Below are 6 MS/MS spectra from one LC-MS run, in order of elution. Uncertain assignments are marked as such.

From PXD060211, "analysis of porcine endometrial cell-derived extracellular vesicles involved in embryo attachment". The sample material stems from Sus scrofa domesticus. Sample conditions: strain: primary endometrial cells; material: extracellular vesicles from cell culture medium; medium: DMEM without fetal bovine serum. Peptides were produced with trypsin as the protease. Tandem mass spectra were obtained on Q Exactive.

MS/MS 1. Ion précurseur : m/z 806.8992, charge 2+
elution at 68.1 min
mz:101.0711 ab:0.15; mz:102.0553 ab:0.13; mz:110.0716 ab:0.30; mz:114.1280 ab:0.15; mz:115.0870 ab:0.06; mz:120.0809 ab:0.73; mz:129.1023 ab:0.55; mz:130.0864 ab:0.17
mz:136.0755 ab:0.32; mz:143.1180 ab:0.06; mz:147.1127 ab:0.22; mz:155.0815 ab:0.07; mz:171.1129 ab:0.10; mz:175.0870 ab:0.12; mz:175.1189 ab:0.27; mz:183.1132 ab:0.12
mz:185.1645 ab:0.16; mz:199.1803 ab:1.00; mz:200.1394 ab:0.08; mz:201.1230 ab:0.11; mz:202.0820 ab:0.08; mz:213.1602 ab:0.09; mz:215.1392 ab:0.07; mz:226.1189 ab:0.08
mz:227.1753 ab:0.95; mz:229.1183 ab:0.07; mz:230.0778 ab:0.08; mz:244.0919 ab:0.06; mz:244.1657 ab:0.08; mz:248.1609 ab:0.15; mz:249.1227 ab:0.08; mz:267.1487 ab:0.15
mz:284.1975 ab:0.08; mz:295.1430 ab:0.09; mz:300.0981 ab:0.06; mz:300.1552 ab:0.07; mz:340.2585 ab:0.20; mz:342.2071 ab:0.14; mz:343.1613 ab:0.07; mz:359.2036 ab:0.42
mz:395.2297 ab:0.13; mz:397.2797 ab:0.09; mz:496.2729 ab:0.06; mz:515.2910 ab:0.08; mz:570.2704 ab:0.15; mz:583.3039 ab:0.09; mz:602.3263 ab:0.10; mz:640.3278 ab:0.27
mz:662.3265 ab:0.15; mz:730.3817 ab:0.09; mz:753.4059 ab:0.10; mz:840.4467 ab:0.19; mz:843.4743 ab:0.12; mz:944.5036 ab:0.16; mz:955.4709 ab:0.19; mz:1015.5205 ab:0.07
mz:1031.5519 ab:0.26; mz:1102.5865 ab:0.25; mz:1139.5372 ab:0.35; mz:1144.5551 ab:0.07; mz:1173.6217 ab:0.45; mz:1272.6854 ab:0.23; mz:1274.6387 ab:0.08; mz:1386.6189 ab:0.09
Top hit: LLDNW[Oxidation]DSLGSTFTK [75%]
Peak identities:
mz:101.0711 ab:0.15 n/a; mz:102.0553 ab:0.13 n/a; mz:110.0716 ab:0.30 n/a; mz:114.1280 ab:0.15 n/a; mz:115.0870 ab:0.06 n/a; mz:120.0809 ab:0.73 immonium F; mz:129.1023 ab:0.55 y1-H2O; mz:130.0864 ab:0.17 y1-NH3
mz:136.0755 ab:0.32 n/a; mz:143.1180 ab:0.06 int. LG-CO; mz:147.1127 ab:0.22 y1; mz:155.0815 ab:0.07 n/a; mz:171.1129 ab:0.10 int. LG; mz:175.0870 ab:0.12 n/a; mz:175.1189 ab:0.27 n/a; mz:183.1132 ab:0.12 int. SL-H2O
mz:185.1645 ab:0.16 n/a; mz:199.1803 ab:1.00 a2; mz:200.1394 ab:0.08 n/a; mz:201.1230 ab:0.11 int. SL; mz:202.0820 ab:0.08 int. DN-CO; mz:213.1602 ab:0.09 n/a; mz:215.1392 ab:0.07 n/a; mz:226.1189 ab:0.08 n/a
mz:227.1753 ab:0.95 b2; mz:229.1183 ab:0.07 int. LD; mz:230.0778 ab:0.08 int. DN; mz:244.0919 ab:0.06 n/a; mz:244.1657 ab:0.08 n/a; mz:248.1609 ab:0.15 y2; mz:249.1227 ab:0.08 int. TF; mz:267.1487 ab:0.15 n/a
mz:284.1975 ab:0.08 n/a; mz:295.1430 ab:0.09 n/a; mz:300.0981 ab:0.06 n/a; mz:300.1552 ab:0.07 n/a; mz:340.2585 ab:0.20 n/a; mz:342.2071 ab:0.14 b3; mz:343.1613 ab:0.07 int. LDN; mz:359.2036 ab:0.42 n/a
mz:395.2297 ab:0.13 y3; mz:397.2797 ab:0.09 n/a; mz:496.2729 ab:0.06 y4; mz:515.2910 ab:0.08 n/a; mz:570.2704 ab:0.15 y10-H2O²⁺; mz:583.3039 ab:0.09 y5; mz:602.3263 ab:0.10 n/a; mz:640.3278 ab:0.27 y6
mz:662.3265 ab:0.15 n/a; mz:730.3817 ab:0.09 n/a; mz:753.4059 ab:0.10 y7; mz:840.4467 ab:0.19 y8; mz:843.4743 ab:0.12 n/a; mz:944.5036 ab:0.16 n/a; mz:955.4709 ab:0.19 y9; mz:1015.5205 ab:0.07 n/a
mz:1031.5519 ab:0.26 n/a; mz:1102.5865 ab:0.25 n/a; mz:1139.5372 ab:0.35 y10-H2O; mz:1144.5551 ab:0.07 n/a; mz:1173.6217 ab:0.45 n/a; mz:1272.6854 ab:0.23 n/a; mz:1274.6387 ab:0.08 n/a; mz:1386.6189 ab:0.09 y12

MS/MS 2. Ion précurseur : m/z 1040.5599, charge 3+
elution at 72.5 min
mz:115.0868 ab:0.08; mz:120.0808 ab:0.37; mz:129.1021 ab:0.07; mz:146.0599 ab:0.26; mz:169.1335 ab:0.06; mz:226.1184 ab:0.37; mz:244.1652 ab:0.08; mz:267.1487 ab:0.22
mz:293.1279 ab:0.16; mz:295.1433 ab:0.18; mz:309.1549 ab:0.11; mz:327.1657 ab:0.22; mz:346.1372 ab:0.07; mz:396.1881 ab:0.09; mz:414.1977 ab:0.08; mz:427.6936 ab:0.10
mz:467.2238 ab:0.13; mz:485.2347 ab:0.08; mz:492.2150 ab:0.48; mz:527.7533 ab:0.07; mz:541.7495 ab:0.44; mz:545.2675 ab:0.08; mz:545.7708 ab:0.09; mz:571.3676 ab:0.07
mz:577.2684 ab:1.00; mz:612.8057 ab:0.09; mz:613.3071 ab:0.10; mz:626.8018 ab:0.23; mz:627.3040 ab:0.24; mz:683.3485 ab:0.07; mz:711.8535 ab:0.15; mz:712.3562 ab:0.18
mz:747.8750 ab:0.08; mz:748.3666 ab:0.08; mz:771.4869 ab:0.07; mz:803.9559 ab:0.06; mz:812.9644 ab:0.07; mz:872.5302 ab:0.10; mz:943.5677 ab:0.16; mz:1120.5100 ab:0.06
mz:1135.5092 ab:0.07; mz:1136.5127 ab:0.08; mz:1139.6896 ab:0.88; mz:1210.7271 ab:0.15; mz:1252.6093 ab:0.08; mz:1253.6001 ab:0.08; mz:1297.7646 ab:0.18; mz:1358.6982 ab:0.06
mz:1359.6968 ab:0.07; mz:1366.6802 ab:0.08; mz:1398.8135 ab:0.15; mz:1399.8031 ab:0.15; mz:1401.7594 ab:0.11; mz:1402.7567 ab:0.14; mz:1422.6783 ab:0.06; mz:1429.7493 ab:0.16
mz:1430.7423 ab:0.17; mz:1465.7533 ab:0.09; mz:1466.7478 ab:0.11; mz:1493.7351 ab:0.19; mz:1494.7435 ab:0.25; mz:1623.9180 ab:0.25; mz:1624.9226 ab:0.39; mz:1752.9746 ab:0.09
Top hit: no confident match

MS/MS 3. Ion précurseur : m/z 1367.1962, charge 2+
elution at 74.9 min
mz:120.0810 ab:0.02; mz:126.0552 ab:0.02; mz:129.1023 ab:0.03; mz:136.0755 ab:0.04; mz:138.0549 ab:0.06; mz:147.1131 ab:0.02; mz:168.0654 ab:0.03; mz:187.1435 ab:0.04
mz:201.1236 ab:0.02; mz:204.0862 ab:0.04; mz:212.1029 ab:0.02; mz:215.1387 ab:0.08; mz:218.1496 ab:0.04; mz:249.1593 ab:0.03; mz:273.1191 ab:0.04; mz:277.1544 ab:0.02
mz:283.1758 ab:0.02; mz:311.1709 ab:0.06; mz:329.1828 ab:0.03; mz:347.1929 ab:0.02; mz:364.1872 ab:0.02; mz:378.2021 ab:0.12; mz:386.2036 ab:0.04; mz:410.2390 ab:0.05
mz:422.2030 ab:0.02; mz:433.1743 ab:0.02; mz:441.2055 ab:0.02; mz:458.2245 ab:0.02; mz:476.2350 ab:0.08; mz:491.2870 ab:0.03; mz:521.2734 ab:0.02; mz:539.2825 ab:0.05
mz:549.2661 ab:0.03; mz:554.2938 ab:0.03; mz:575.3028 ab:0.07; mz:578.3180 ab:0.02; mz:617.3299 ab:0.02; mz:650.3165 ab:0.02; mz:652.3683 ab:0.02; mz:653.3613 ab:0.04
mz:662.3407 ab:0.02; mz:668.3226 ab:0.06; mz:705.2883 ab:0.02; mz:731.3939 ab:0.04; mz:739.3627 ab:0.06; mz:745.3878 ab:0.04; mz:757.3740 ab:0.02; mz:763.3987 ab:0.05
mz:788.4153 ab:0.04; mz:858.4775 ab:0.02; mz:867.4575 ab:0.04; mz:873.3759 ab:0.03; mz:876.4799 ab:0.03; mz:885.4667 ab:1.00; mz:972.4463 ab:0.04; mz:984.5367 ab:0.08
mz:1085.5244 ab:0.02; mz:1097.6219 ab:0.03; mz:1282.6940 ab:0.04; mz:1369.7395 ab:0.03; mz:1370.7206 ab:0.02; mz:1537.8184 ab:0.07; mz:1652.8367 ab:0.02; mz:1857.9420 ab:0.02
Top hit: TIYISGQIGM[Oxidation]DPASGQLVPGGVVEEAK at M+1 [99%]
Bonds covered: 20 of 26
Protein: 2-iminobutanoate/2-iminopropanoate deaminase (RIDA, A0A8D0NPR8)
Protein's organism: Sus scrofa
Peak identities:
mz:120.0810 ab:0.02 n/a; mz:126.0552 ab:0.02 n/a; mz:129.1023 ab:0.03 y1-H2O; mz:136.0755 ab:0.04 immonium Y; mz:138.0549 ab:0.06 n/a; mz:147.1131 ab:0.02 y1; mz:168.0654 ab:0.03 n/a; mz:187.1435 ab:0.04 a2
mz:201.1236 ab:0.02 y2-NH3; mz:204.0862 ab:0.04 n/a; mz:212.1029 ab:0.02 int. PGG; mz:215.1387 ab:0.08 b2; mz:218.1496 ab:0.04 y2; mz:249.1593 ab:0.03 int. IY-CO; mz:273.1191 ab:0.04 int. SGQ; mz:277.1544 ab:0.02 int. IY
mz:283.1758 ab:0.02 n/a; mz:311.1709 ab:0.06 int. VPGG; mz:329.1828 ab:0.03 y3-H2O; mz:347.1929 ab:0.02 y3; mz:364.1872 ab:0.02 int. YIS; mz:378.2021 ab:0.12 b3; mz:386.2036 ab:0.04 int. ISGQ; mz:410.2390 ab:0.05 int. PGGVV
mz:422.2030 ab:0.02 n/a; mz:433.1743 ab:0.02 int. IGM[Oxidation]D; mz:441.2055 ab:0.02 int. PASGQ; mz:458.2245 ab:0.02 y4-H2O; mz:476.2350 ab:0.08 y4; mz:491.2870 ab:0.03 b4; mz:521.2734 ab:0.02 n/a; mz:539.2825 ab:0.05 int. PGGVVE
mz:549.2661 ab:0.03 n/a; mz:554.2938 ab:0.03 int. PASGQL; mz:575.3028 ab:0.07 y5; mz:578.3180 ab:0.02 b5; mz:617.3299 ab:0.02 b6-H2O; mz:650.3165 ab:0.02 n/a; mz:652.3683 ab:0.02 n/a; mz:653.3613 ab:0.04 n/a
mz:662.3407 ab:0.02 n/a; mz:668.3226 ab:0.06 n/a; mz:705.2883 ab:0.02 n/a; mz:731.3939 ab:0.04 y7; mz:739.3627 ab:0.06 n/a; mz:745.3878 ab:0.04 b7-H2O; mz:757.3740 ab:0.02 n/a; mz:763.3987 ab:0.05 b7
mz:788.4153 ab:0.04 y8; mz:858.4775 ab:0.02 b8-H2O; mz:867.4575 ab:0.04 y9-H2O; mz:873.3759 ab:0.03 n/a; mz:876.4799 ab:0.03 b8; mz:885.4667 ab:1.00 y9; mz:972.4463 ab:0.04 n/a; mz:984.5367 ab:0.08 y10
mz:1085.5244 ab:0.02 n/a; mz:1097.6219 ab:0.03 y11; mz:1282.6940 ab:0.04 y13; mz:1369.7395 ab:0.03 y14; mz:1370.7206 ab:0.02 n/a; mz:1537.8184 ab:0.07 y16; mz:1652.8367 ab:0.02 y17; mz:1857.9420 ab:0.02 n/a

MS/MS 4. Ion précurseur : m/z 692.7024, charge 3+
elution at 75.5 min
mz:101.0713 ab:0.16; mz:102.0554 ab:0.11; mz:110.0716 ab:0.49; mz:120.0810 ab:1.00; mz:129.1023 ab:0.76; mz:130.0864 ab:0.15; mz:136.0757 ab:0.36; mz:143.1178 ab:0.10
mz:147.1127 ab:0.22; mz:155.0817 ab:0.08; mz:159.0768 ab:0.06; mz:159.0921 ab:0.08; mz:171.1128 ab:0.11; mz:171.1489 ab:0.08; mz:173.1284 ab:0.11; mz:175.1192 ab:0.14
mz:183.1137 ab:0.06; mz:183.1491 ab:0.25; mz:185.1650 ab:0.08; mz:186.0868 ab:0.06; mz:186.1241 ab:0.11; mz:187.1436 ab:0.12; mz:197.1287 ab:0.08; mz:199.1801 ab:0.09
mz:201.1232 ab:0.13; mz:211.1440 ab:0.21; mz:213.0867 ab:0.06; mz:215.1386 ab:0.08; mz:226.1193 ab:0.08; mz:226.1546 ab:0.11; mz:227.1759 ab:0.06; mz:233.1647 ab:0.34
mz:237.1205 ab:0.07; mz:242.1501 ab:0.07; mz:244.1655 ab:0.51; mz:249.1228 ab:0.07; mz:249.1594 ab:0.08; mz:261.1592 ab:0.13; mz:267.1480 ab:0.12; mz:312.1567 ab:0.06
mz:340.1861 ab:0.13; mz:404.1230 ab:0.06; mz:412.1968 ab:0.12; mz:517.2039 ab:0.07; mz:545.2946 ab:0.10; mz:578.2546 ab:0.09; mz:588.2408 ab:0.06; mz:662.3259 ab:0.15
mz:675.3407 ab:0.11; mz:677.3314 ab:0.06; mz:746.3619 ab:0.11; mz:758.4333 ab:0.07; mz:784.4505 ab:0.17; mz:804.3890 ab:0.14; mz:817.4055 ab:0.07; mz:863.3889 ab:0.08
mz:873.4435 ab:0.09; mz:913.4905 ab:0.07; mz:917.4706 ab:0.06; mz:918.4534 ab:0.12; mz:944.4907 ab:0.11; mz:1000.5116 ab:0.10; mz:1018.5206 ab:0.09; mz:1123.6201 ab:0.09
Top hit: KFLDGNELTLADC[+71.0371]NLLPK at M+1 [90%]
Protein: Chloride intracellular channel protein (CLIC1, A0A0B8S0A2)
Protein's organism: Sus scrofa
Peak identities:
mz:101.0713 ab:0.16 n/a; mz:102.0554 ab:0.11 immonium E; mz:110.0716 ab:0.49 n/a; mz:120.0810 ab:1.00 immonium F; mz:129.1023 ab:0.76 y1-H2O; mz:130.0864 ab:0.15 y1-NH3; mz:136.0757 ab:0.36 n/a; mz:143.1178 ab:0.10 n/a
mz:147.1127 ab:0.22 y1; mz:155.0817 ab:0.08 n/a; mz:159.0768 ab:0.06 n/a; mz:159.0921 ab:0.08 n/a; mz:171.1128 ab:0.11 n/a; mz:171.1489 ab:0.08 n/a; mz:173.1284 ab:0.11 n/a; mz:175.1192 ab:0.14 n/a
mz:183.1137 ab:0.06 n/a; mz:183.1491 ab:0.25 n/a; mz:185.1650 ab:0.08 n/a; mz:186.0868 ab:0.06 n/a; mz:186.1241 ab:0.11 b3-H2O²⁺; mz:187.1436 ab:0.12 n/a; mz:197.1287 ab:0.08 n/a; mz:199.1801 ab:0.09 n/a
mz:201.1232 ab:0.13 n/a; mz:211.1440 ab:0.21 n/a; mz:213.0867 ab:0.06 n/a; mz:215.1386 ab:0.08 n/a; mz:226.1193 ab:0.08 n/a; mz:226.1546 ab:0.11 y2-H2O; mz:227.1759 ab:0.06 n/a; mz:233.1647 ab:0.34 n/a
mz:237.1205 ab:0.07 n/a; mz:242.1501 ab:0.07 n/a; mz:244.1655 ab:0.51 y2; mz:249.1228 ab:0.07 n/a; mz:249.1594 ab:0.08 n/a; mz:261.1592 ab:0.13 n/a; mz:267.1480 ab:0.12 n/a; mz:312.1567 ab:0.06 n/a
mz:340.1861 ab:0.13 n/a; mz:404.1230 ab:0.06 int. DC[+71.0371]N; mz:412.1968 ab:0.12 n/a; mz:517.2039 ab:0.07 int. DC[+71.0371]NL; mz:545.2946 ab:0.10 n/a; mz:578.2546 ab:0.09 n/a; mz:588.2408 ab:0.06 n/a; mz:662.3259 ab:0.15 n/a
mz:675.3407 ab:0.11 b6; mz:677.3314 ab:0.06 n/a; mz:746.3619 ab:0.11 b13²⁺; mz:758.4333 ab:0.07 n/a; mz:784.4505 ab:0.17 n/a; mz:804.3890 ab:0.14 b7; mz:817.4055 ab:0.07 n/a; mz:863.3889 ab:0.08 n/a
mz:873.4435 ab:0.09 y7; mz:913.4905 ab:0.07 n/a; mz:917.4706 ab:0.06 b8; mz:918.4534 ab:0.12 n/a; mz:944.4907 ab:0.11 y8; mz:1000.5116 ab:0.10 b9-H2O; mz:1018.5206 ab:0.09 b9; mz:1123.6201 ab:0.09 n/a

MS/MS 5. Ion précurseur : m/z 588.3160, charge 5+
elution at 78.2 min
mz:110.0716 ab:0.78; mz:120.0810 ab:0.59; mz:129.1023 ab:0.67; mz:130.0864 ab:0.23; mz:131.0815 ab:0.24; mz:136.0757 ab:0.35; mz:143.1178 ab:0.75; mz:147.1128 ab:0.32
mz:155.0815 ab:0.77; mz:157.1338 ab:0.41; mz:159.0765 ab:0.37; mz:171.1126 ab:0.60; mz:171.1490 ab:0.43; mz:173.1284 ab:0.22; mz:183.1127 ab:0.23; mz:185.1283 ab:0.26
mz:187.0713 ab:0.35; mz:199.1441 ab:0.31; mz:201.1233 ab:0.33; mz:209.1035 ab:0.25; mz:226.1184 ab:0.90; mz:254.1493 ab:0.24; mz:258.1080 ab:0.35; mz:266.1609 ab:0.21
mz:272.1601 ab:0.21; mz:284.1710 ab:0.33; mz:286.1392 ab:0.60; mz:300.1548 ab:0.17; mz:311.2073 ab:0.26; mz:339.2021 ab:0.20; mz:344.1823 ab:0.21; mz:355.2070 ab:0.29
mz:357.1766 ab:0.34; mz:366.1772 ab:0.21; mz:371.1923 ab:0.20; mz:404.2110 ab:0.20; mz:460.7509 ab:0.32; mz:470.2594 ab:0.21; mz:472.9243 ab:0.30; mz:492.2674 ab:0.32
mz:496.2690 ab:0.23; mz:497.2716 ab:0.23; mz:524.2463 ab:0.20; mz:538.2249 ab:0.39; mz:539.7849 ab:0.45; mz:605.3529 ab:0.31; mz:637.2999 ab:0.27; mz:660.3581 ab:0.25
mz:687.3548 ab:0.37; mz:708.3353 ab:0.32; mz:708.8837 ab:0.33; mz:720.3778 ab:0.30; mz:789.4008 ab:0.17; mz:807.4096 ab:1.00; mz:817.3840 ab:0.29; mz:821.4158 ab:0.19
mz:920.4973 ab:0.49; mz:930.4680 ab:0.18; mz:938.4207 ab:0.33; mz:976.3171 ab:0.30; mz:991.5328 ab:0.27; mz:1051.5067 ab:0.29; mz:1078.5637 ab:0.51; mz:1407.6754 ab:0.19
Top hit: VADALTKAVGHLDDLPGALSALSDLHAHK at M+2 [90%]
Bonds covered: 16 of 28
Peak identities:
mz:110.0716 ab:0.78 immonium H; mz:120.0810 ab:0.59 n/a; mz:129.1023 ab:0.67 y1-H2O; mz:130.0864 ab:0.23 y1-NH3; mz:131.0815 ab:0.24 int. SA-CO; mz:136.0757 ab:0.35 n/a; mz:143.1178 ab:0.75 a2; mz:147.1128 ab:0.32 y1
mz:155.0815 ab:0.77 int. PG; mz:157.1338 ab:0.41 int. AL-CO; mz:159.0765 ab:0.37 int. SA; mz:171.1126 ab:0.60 b2; mz:171.1490 ab:0.43 n/a; mz:173.1284 ab:0.22 int. LS-CO; mz:183.1127 ab:0.23 int. LS-H2O; mz:185.1283 ab:0.26 int. AL
mz:187.0713 ab:0.35 int. AD; mz:199.1441 ab:0.31 n/a; mz:201.1233 ab:0.33 int. LS; mz:209.1035 ab:0.25 int. HA; mz:226.1184 ab:0.90 int. PGA; mz:254.1493 ab:0.24 int. ALS-H2O; mz:258.1080 ab:0.35 int. ADA; mz:266.1609 ab:0.21 y2-H2O
mz:272.1601 ab:0.21 int. ALS; mz:284.1710 ab:0.33 y2; mz:286.1392 ab:0.60 b3; mz:300.1548 ab:0.17 int. DAL; mz:311.2073 ab:0.26 n/a; mz:339.2021 ab:0.20 int. LPGA; mz:344.1823 ab:0.21 n/a; mz:355.2070 ab:0.29 y3
mz:357.1766 ab:0.34 b4; mz:366.1772 ab:0.21 int. HLD; mz:371.1923 ab:0.20 int. ADAL; mz:404.2110 ab:0.20 y7²⁺; mz:460.7509 ab:0.32 y8²⁺; mz:470.2594 ab:0.21 b5; mz:472.9243 ab:0.30 y14³⁺; mz:492.2674 ab:0.32 y4
mz:496.2690 ab:0.23 y9²⁺; mz:497.2716 ab:0.23 int. PGALSA; mz:524.2463 ab:0.20 n/a; mz:538.2249 ab:0.39 n/a; mz:539.7849 ab:0.45 y10²⁺; mz:605.3529 ab:0.31 y5; mz:637.2999 ab:0.27 n/a; mz:660.3581 ab:0.25 y13²⁺
mz:687.3548 ab:0.37 n/a; mz:708.3353 ab:0.32 n/a; mz:708.8837 ab:0.33 y14²⁺; mz:720.3778 ab:0.30 y6; mz:789.4008 ab:0.17 y7-H2O; mz:807.4096 ab:1.00 y7; mz:817.3840 ab:0.29 n/a; mz:821.4158 ab:0.19 n/a
mz:920.4973 ab:0.49 y8; mz:930.4680 ab:0.18 n/a; mz:938.4207 ab:0.33 n/a; mz:976.3171 ab:0.30 n/a; mz:991.5328 ab:0.27 y9; mz:1051.5067 ab:0.29 n/a; mz:1078.5637 ab:0.51 y10; mz:1407.6754 ab:0.19 n/a

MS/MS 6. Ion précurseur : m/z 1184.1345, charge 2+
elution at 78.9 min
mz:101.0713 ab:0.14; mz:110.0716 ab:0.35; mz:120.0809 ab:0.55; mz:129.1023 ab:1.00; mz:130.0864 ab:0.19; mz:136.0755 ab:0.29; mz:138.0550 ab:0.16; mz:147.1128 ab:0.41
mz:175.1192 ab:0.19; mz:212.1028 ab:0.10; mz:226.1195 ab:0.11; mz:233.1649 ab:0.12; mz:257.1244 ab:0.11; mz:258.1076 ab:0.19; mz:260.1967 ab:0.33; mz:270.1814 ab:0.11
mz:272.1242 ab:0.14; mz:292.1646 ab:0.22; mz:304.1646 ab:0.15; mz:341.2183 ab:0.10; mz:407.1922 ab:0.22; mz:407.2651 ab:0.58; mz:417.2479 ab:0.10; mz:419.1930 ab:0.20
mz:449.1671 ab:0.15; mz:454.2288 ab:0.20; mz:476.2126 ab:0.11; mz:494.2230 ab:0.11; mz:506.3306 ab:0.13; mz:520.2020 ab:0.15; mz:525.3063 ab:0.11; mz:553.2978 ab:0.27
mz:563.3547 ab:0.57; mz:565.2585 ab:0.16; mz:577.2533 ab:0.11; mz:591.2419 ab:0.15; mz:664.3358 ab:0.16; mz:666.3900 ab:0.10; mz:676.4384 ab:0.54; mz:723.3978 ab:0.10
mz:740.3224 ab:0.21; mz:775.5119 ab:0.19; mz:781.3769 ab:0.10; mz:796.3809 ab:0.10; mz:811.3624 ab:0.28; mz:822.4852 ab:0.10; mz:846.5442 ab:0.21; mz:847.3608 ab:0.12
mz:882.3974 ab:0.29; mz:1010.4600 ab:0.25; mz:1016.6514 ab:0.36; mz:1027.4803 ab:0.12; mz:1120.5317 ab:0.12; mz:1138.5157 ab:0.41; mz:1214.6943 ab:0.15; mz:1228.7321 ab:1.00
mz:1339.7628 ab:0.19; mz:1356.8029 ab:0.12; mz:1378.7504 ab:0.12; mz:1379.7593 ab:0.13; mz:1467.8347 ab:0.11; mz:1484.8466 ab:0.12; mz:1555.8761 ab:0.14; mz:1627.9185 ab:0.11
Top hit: YKDFGEAAQQPDGLAVLGVFLK at M+1 [90%]
Bonds covered: 16 of 21
Protein: Carbonic anhydrase (CA2, A0A8D0JUY7)
Protein's organism: Sus scrofa
Peak identities:
mz:101.0713 ab:0.14 immonium Q; mz:110.0716 ab:0.35 n/a; mz:120.0809 ab:0.55 immonium F; mz:129.1023 ab:1.00 y1-H2O; mz:130.0864 ab:0.19 y1-NH3; mz:136.0755 ab:0.29 immonium Y; mz:138.0550 ab:0.16 n/a; mz:147.1128 ab:0.41 y1
mz:175.1192 ab:0.19 n/a; mz:212.1028 ab:0.10 n/a; mz:226.1195 ab:0.11 int. QP; mz:233.1649 ab:0.12 n/a; mz:257.1244 ab:0.11 int. QQ; mz:258.1076 ab:0.19 int. GEA; mz:260.1967 ab:0.33 y2; mz:270.1814 ab:0.11 int. VLG
mz:272.1242 ab:0.14 int. EAA; mz:292.1646 ab:0.22 b2; mz:304.1646 ab:0.15 int. GVF; mz:341.2183 ab:0.10 int. GLAV; mz:407.1922 ab:0.22 b3; mz:407.2651 ab:0.58 y3; mz:417.2479 ab:0.10 int. LGVF; mz:419.1930 ab:0.20 n/a
mz:449.1671 ab:0.15 int. DFGE; mz:454.2288 ab:0.20 int. PDGLA; mz:476.2126 ab:0.11 n/a; mz:494.2230 ab:0.11 n/a; mz:506.3306 ab:0.13 y4; mz:520.2020 ab:0.15 n/a; mz:525.3063 ab:0.11 n/a; mz:553.2978 ab:0.27 int. PDGLAV
mz:563.3547 ab:0.57 y5; mz:565.2585 ab:0.16 n/a; mz:577.2533 ab:0.11 n/a; mz:591.2419 ab:0.15 n/a; mz:664.3358 ab:0.16 n/a; mz:666.3900 ab:0.10 n/a; mz:676.4384 ab:0.54 y6; mz:723.3978 ab:0.10 n/a
mz:740.3224 ab:0.21 b6; mz:775.5119 ab:0.19 y7; mz:781.3769 ab:0.10 n/a; mz:796.3809 ab:0.10 b15²⁺; mz:811.3624 ab:0.28 b7; mz:822.4852 ab:0.10 n/a; mz:846.5442 ab:0.21 y8; mz:847.3608 ab:0.12 n/a
mz:882.3974 ab:0.29 b8; mz:1010.4600 ab:0.25 b9; mz:1016.6514 ab:0.36 y10; mz:1027.4803 ab:0.12 n/a; mz:1120.5317 ab:0.12 n/a; mz:1138.5157 ab:0.41 b10; mz:1214.6943 ab:0.15 n/a; mz:1228.7321 ab:1.00 y12
mz:1339.7628 ab:0.19 y13-NH3; mz:1356.8029 ab:0.12 n/a; mz:1378.7504 ab:0.12 n/a; mz:1379.7593 ab:0.13 n/a; mz:1467.8347 ab:0.11 n/a; mz:1484.8466 ab:0.12 y14; mz:1555.8761 ab:0.14 y15; mz:1627.9185 ab:0.11 n/a